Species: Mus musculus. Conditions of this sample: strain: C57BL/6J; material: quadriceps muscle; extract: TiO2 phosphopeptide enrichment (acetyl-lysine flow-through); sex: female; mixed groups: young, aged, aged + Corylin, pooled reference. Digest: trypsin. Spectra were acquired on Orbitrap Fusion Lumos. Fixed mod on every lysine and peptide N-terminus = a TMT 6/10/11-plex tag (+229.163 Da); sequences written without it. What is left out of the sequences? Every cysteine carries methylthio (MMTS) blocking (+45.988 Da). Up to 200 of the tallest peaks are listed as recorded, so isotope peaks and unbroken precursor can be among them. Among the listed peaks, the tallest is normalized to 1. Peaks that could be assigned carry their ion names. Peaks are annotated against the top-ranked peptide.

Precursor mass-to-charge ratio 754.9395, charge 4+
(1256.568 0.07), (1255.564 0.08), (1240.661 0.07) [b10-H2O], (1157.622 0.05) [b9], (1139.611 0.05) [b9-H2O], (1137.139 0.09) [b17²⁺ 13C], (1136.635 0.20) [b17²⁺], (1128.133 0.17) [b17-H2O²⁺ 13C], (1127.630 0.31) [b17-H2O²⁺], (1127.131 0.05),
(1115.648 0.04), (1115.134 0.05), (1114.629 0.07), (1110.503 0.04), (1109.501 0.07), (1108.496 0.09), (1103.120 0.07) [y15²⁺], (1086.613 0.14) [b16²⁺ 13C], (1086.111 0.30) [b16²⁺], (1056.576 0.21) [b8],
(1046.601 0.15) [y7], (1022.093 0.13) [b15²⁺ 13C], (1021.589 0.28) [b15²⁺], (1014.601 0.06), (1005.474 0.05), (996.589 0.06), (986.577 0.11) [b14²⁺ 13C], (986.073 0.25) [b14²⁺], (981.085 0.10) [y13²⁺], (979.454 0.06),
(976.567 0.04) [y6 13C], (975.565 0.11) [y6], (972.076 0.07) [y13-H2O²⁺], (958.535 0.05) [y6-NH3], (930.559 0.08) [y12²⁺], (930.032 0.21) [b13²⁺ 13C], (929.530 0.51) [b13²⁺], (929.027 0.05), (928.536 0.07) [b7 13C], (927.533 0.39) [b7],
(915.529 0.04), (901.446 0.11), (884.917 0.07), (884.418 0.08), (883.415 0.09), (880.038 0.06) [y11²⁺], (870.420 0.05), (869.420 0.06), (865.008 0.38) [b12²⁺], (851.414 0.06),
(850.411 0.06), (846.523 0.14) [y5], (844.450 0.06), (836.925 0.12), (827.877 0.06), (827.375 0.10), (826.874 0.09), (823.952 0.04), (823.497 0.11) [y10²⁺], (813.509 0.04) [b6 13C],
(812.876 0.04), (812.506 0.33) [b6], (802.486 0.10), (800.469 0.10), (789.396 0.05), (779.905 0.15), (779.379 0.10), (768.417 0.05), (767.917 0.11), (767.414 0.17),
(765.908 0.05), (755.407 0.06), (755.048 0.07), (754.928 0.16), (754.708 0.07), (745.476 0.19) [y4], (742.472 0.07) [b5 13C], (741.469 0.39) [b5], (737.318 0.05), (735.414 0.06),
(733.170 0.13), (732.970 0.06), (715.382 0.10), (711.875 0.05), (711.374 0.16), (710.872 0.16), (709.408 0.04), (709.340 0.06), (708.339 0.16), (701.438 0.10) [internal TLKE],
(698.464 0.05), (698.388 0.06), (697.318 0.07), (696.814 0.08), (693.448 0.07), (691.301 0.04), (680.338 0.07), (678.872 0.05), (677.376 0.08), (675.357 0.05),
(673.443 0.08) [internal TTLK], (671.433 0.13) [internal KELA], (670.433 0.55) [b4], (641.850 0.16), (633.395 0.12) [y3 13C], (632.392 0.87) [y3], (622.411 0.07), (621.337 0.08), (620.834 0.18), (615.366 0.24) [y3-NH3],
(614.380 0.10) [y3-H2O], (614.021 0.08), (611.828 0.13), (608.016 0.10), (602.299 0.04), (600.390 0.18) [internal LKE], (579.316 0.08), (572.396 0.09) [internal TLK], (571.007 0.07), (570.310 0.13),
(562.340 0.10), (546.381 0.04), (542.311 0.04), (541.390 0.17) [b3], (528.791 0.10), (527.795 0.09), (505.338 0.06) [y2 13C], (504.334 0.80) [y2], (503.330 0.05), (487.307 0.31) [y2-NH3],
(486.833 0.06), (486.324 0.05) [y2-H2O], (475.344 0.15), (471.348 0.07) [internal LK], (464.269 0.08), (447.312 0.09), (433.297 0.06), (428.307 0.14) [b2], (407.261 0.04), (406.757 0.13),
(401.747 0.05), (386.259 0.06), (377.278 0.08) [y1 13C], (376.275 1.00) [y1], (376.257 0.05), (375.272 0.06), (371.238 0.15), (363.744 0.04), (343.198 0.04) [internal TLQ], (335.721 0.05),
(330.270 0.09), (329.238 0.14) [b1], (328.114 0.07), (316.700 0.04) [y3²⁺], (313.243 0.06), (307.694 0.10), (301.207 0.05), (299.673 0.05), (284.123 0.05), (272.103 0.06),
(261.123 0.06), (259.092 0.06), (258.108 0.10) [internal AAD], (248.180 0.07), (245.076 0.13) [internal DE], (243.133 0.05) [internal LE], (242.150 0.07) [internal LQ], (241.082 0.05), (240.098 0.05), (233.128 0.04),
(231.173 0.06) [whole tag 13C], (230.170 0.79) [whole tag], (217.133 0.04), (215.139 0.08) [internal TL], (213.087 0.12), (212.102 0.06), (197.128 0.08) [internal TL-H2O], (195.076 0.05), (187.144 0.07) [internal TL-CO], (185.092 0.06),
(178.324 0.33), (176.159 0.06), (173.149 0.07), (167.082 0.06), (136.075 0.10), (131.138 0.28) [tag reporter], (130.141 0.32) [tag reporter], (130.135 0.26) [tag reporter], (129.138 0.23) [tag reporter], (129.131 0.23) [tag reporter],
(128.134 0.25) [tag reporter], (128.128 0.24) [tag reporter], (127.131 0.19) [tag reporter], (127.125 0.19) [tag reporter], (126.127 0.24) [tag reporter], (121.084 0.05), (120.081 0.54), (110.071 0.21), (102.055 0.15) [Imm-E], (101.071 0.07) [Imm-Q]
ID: VVLEAADETTLKELAETLQQK
Confidence: 99%
Could also be: none found
Monoisotopic mass: 3015.7312 Da
Intensity explained: 60%
Backbone bonds with an ion: 20 of 20
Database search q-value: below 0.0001